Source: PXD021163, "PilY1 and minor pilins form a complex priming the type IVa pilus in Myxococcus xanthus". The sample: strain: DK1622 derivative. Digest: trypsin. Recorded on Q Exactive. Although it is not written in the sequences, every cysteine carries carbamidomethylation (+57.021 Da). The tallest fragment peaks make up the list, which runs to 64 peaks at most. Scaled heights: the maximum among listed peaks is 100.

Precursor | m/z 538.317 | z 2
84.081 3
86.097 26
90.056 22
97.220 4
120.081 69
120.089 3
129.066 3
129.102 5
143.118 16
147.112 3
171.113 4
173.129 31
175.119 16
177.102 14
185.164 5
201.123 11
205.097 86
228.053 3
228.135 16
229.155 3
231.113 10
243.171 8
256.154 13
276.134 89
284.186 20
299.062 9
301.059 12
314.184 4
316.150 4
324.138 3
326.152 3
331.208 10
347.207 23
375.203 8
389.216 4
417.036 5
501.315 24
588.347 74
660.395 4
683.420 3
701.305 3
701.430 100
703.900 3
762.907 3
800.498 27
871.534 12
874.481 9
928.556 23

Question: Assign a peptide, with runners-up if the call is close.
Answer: FGAVLSGLGVR [0.99]

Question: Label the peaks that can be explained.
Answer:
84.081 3 n/a
86.097 26 immonium L/I
90.056 22 n/a
97.220 4 n/a
120.081 69 immonium F
120.089 3 n/a
129.066 3 int GA
129.102 5 n/a
143.118 16 int AV-CO
147.112 3 n/a
171.113 4 int AV
173.129 31 int LS-CO
175.119 16 y1
177.102 14 a2
185.164 5 n/a
201.123 11 int LS
205.097 86 b2
228.053 3 n/a
228.135 16 int GAV
229.155 3 n/a
231.113 10 n/a
243.171 8 n/a
256.154 13 n/a
276.134 89 b3
284.186 20 n/a
299.062 9 n/a
301.059 12 n/a
314.184 4 y3-NH3
316.150 4 n/a
324.138 3 n/a
326.152 3 n/a
331.208 10 y3
347.207 23 a4
375.203 8 b4
389.216 4 n/a
417.036 5 n/a
501.315 24 y5
588.347 74 y6
660.395 4 n/a
683.420 3 y7-H2O
701.305 3 n/a
701.430 100 y7
703.900 3 n/a
762.907 3 n/a
800.498 27 y8
871.534 12 y9
874.481 9 n/a
928.556 23 y10

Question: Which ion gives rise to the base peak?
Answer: That peak, m/z 701.430, is y7: the last 7 residues (LSGLGVR), charge 1+.

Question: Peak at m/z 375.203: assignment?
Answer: mz=375.203; ion=b4; description=the first 4 residues (FGAV), charge 1+